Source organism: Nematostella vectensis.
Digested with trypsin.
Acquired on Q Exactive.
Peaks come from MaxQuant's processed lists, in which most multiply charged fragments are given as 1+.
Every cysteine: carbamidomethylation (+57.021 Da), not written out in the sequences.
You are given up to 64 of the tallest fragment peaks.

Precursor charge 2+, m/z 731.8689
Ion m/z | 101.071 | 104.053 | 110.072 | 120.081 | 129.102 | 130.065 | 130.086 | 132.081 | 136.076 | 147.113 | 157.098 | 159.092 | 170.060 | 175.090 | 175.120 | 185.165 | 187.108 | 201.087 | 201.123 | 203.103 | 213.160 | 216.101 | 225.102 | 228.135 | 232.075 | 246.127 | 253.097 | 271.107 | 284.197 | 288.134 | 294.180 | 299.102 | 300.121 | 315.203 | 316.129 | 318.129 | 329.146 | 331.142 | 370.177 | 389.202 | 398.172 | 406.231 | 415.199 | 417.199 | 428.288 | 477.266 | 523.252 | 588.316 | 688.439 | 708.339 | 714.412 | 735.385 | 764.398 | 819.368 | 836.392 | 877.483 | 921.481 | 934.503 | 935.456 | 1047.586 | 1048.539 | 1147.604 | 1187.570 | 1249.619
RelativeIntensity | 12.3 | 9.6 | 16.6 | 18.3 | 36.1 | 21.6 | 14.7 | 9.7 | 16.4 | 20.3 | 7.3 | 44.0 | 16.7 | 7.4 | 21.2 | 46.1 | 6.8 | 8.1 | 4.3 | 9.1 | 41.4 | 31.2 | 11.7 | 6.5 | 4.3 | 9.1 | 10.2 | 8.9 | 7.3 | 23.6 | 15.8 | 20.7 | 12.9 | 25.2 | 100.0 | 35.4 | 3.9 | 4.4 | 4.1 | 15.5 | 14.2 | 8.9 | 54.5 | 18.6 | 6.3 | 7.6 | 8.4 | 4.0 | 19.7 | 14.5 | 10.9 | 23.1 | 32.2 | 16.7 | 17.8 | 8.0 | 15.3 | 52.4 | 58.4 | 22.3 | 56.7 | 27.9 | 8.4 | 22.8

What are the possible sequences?
WEVIVQNANDFK
ID confidence: confident
Competing matches: none

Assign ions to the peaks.
101.071 (Imm-Q); 120.081 (Imm-F); 129.102 (y1-H2O); 130.086 (y1-NH3); 147.113 (y1); 159.092 (Imm-W); 288.134 (a2); 294.180 (y2); 316.129 (b2); 415.199 (b3); 523.252 (y4); 708.339 (y6); 819.368 (y7-NH3); 836.392 (y7); 935.456 (y8); 1048.539 (y9); 1147.604 (y10)